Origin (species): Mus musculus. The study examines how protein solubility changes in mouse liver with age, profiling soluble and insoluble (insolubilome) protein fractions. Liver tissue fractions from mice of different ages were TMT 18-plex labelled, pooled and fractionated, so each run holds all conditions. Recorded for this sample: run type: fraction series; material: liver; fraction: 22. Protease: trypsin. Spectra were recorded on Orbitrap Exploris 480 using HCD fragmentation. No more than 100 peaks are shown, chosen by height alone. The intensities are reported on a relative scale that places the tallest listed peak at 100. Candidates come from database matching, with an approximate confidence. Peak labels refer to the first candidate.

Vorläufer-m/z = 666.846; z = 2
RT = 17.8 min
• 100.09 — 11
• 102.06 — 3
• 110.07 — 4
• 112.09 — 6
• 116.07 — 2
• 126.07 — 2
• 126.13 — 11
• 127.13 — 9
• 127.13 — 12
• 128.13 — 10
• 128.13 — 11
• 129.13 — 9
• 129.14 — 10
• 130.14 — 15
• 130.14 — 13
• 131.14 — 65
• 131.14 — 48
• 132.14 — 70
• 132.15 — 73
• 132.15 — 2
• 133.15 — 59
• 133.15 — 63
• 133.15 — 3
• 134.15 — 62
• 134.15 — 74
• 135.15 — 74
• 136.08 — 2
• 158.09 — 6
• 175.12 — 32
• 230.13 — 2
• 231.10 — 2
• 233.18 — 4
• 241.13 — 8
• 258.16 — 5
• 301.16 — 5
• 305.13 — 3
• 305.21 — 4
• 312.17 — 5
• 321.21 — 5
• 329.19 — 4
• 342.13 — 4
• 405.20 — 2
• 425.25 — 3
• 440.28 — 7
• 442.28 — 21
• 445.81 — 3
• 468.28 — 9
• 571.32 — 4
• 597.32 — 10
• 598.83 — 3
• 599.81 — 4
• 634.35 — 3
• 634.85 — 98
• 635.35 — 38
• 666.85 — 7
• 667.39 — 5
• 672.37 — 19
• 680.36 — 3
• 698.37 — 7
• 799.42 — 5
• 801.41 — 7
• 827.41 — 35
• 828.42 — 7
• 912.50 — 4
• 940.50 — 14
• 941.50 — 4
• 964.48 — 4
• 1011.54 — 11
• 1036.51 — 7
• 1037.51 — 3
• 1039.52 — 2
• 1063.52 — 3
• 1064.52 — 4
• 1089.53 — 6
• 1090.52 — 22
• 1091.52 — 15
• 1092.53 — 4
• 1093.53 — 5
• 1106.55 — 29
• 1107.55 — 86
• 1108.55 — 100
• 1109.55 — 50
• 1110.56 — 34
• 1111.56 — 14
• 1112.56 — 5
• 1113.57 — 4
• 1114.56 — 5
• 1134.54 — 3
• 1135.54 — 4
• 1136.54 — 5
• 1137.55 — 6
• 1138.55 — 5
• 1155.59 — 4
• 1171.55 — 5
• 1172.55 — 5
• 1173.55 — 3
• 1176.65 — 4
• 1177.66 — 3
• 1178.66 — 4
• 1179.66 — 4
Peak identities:
mz,ion
102.06,imm(E)
112.09,imm(R-NH3)
126.13,reporter ion
127.13,reporter ion
127.13,reporter ion
128.13,reporter ion
128.13,reporter ion
129.13,reporter ion
129.14,reporter ion
130.14,reporter ion
130.14,reporter ion
131.14,reporter ion
131.14,reporter ion
132.14,reporter ion
132.15,reporter ion
132.15,reporter ion
133.15,reporter ion
133.15,reporter ion
133.15,reporter ion
134.15,reporter ion
134.15,reporter ion
135.15,reporter ion
136.08,imm(Y)
158.09,y1-NH3
175.12,y1
258.16,y2-CH4SO
305.13,y2-NH3
305.21,cleaved tag
329.19,y3-CH4SO
440.28,a1
442.28,y4-CH4SO
468.28,b1
571.32,y5-CH4SO
597.32,b2
634.85,parent-CH4SO^2+
635.35,parent-CH4SO^2+ isotope
666.85,parent^2+
672.37,y6-CH4SO
680.36,b3-H2O
698.37,b3
799.42,a4
801.41,y7-CH4SO
827.41,b4
828.42,b4 isotope
912.50,a5
940.50,b5
941.50,b5 isotope
1011.54,b6
Best candidate: [TMTpro]-YETELAM[Oxidation]R, probability 0.99
Modifications: a TMTpro tag on the N-terminus and oxidation on M7
Elemental formula: C51[13C]7H94N12[15N]2O19S
Calculated mass: 1331.6716 Da
Share of listed intensity explained: 67%
Backbone bonds with an ion: 7 of 7
Taxon: Mus musculus
Order not shown by the fragments: none